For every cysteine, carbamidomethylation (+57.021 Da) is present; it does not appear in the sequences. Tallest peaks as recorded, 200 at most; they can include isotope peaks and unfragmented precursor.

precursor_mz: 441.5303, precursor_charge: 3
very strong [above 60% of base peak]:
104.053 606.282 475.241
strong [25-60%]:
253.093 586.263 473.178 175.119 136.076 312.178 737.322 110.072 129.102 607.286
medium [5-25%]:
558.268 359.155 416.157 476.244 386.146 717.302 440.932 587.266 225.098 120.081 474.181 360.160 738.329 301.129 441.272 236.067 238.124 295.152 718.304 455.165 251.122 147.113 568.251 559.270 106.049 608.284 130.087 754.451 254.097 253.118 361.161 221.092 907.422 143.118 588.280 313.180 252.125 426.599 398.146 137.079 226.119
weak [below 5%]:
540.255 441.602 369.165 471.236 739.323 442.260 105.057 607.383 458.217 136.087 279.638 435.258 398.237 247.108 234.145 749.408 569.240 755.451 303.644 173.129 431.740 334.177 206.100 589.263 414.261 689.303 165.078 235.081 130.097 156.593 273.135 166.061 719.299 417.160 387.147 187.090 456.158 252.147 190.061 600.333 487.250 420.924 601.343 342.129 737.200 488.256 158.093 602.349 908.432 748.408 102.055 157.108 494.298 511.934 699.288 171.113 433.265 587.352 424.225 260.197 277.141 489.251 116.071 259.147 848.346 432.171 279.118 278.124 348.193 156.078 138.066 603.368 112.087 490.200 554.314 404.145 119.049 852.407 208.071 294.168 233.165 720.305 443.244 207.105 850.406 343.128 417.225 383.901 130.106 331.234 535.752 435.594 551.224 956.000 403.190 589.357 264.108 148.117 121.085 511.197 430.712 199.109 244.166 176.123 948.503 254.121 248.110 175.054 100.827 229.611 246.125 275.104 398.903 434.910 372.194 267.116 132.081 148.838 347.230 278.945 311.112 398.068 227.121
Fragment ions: 175.119 [y1 +R]; 312.178 [y2 +H]; 156.593 [y2²⁺]; 475.241 [y3 +Y]; 238.124 [y3²⁺]; 606.282 [y4 +M]; 303.644 [y4²⁺]; 737.322 [y5 +M]; 369.165 [y5²⁺]; 850.406 [y6 +I]; 907.422 [y7 +G]; 535.752 [y8²⁺ +Y]; 403.190 [y9³⁺ +H]; 253.093 [b2 +DH]; 416.157 [b3 +Y]; 473.178 [b4 +G]; 586.263 [b5 +I]; 717.302 [b6 +M]; 359.155 [b6²⁺]; 848.346 [b7 +M]; 157.108 [y1-H2O]; 158.093 [y1-NH3]; 294.168 [y2-H2O]; 295.152 [y2-NH3]; 458.217 [y3-NH3]; 229.611 [y3-NH3²⁺]; 235.081 [b2-H2O]; 398.146 [b3-H2O]; 455.165 [b4-H2O]; 568.251 [b5-H2O]; 699.288 [b6-H2O]; 225.098 [a2]; 558.268 [a5]; 689.303 [a6]; 143.118 [int. GI-CO]; 171.113 [int. GI]; 221.092 [int. YG]; 273.135 [int. HY-CO]; 301.129 [int. HY]; 334.177 [int. YGI]; 432.171 [int. MYH]; 471.236 [int. HYGI]; 104.053 [Imm-M]; 110.072 [Imm-H]; 112.087 [Imm-R-NH3]; 136.076 [Imm-Y]; 105.057 [Imm-M+i]; 137.079 [Imm-Y+i]; 176.123 [y1+i]; 254.097 [b2+i]; 313.180 [y2+i]; 417.160 [b3+i]; 474.181 [b4+i]; 476.244 [y3+i]; 559.270 [a5+i]; 587.266 [b5+i]; 607.286 [y4+i]; 608.284 [y4+2i]; 718.304 [b6+i]; 738.329 [y5+i]; 908.432 [y7+i]
Peptide call: DHYGIMMYHR, 99%
Modifications: none | Formula: C58H83N17O15S2 | Calculated monoisotopic mass: 1321.5696 Da | Explained intensity: 71% | Protein: MORC family CW-type zinc finger protein 3 (MORC3, Q14149) | Residues: 311-320 | Organism: Homo sapiens | Stretches of unproven order: none

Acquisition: The sample was sourced from Homo sapiens. Recorded for this sample: strain: U2OS; treatment: hydroxyurea; time: 24 h; extract: His10-SUMO-2 conjugate purification (denaturing). Proteolytic enzyme: trypsin. Fragmentation technique: HCD.